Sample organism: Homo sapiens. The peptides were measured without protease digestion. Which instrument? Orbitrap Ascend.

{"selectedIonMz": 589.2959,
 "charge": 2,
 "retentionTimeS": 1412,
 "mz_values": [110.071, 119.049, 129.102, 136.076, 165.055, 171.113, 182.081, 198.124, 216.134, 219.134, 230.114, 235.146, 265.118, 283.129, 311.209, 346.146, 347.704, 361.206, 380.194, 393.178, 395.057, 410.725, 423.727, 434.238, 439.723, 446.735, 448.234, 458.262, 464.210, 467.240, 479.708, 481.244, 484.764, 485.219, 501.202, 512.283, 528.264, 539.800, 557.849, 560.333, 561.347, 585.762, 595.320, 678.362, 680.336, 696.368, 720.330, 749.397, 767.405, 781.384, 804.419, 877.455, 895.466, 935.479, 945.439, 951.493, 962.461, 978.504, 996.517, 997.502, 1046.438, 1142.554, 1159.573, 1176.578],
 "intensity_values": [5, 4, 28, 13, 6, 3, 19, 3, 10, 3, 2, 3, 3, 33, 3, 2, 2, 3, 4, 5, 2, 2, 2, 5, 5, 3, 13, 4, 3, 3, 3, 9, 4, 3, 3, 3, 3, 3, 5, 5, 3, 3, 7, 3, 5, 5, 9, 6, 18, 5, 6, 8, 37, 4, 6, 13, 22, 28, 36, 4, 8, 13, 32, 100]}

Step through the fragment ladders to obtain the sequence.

The 2+ precursor at m/z 589.2959 corresponds to a neutral mass of 1176.577 Da.

Stepping through the y ions from the C-terminus, beginning from water plus a proton (19.018):
y1 182.081: +163.063 = Y
y2 283.129: +101.048 = T
y ion 720.330: +437.201 = a stretch that the mass alone does not identify
y ion 962.461: +242.131 = maybe E + L/I, or K + N; order not shown
How far from the last y ion to MH+? 215.12 = maybe K + S; order not shown

b ladder, read from the N-terminal end, beginning with a proton (1.007):
b2 216.134: +215.127 = maybe K + S; order not shown
b4 458.262: +242.128 = maybe E + L/I, or K + N; order not shown
b5 595.320: +137.058 = H
b6 696.368: +101.048 = T
b7 767.405: +71.037 = A
b8 895.466: +128.061 = Q
b9 996.517: +101.051 = T
Gap between the last b ion and the whole peptide (MH+, less water): 163.06 = Y

These steps get as far as [215.127 Da][242.128 Da]HTAQTY, leaving the gaps open.

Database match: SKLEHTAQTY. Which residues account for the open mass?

Gap 215.127 -> SK (215.127)
Gap 242.128 -> LE (242.127)
Peptide mass: 1176.578 Da (calculated).

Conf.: high, 99%
Fragment assignments:
* 895.466 = b8+
* 996.517 = b9+
* 283.129 = y2+
* 978.504 = b9-H2O+
* 962.461 = y8+
* 182.081 = y1+
* 767.405 = b7+
* 448.234 = b8++
* 136.076 = immonium Y
* 216.134 = b2+
* 481.244 = internal LEHT
* 720.330 = y6+
* 877.455 = b8-H2O+
* 595.320 = b5+
* 945.439 = y8-NH3+
* 749.397 = b7-H2O+
* 696.368 = b6+
* 110.071 = immonium H
* 439.723 = b8-NH3++
* 393.178 = y3-H2O+
* 458.262 = b4+
* 380.194 = internal LEH
* 464.210 = y4-H2O+
* 198.124 = b2-H2O+
* 678.362 = b6-H2O+
* 311.209 = b3-H2O+
* 265.118 = y2-H2O+
* 230.114 = internal QT